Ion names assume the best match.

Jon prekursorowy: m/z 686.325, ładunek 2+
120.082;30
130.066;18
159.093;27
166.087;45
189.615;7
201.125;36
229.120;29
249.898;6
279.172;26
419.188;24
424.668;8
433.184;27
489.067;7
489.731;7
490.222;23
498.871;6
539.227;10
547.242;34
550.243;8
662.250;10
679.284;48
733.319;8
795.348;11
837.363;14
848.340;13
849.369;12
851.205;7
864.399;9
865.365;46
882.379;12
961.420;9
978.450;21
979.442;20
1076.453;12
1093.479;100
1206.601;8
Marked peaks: 120.082 immonium F, 159.093 immonium W, 166.087 y(1), 201.125 int(LD-CO), 229.120 int(LD), 279.172 y(2), 424.668 b(7)-NH3²⁺, 433.184 b(7)²⁺, 489.731 b(8)²⁺, 547.242 b(9)²⁺, 550.243 b(5), 679.284 b(6), 848.340 b(7)-NH3, 865.365 b(7), 961.420 b(8)-NH3, 978.450 b(8), 1076.453 b(9)-NH3, 1093.479 b(9)
Sequence: NPSHNEWLDLF
ID confidence: 0.99
PTMs: none | Calculated monoisotopic mass: 1370.6255 Da | Cleavages seen: 6 of 10 | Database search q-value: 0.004 | From protein: DUF262 domain-containing protein (SAMN02745219_00395, A0A1M6BD35) | Location: 475-485 | Precursor neutral mass: 1370.635 Da | Peptide ends: one end was not made by the enzyme | Order not shown by the fragments: N1-N5

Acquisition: Source organism: Desulfofundulus sp. TPOSR. Conditions of this sample: strain: TPOSR (DSM 110707); genome: GCF_011393055.1; material: cells; treatment: methanol (20 mM) as electron donor; time: mid-exponential phase. The digest was prepared with trypsin. The measurements used Orbitrap Exploris 480 as the mass spectrometer and HCD for fragmentation.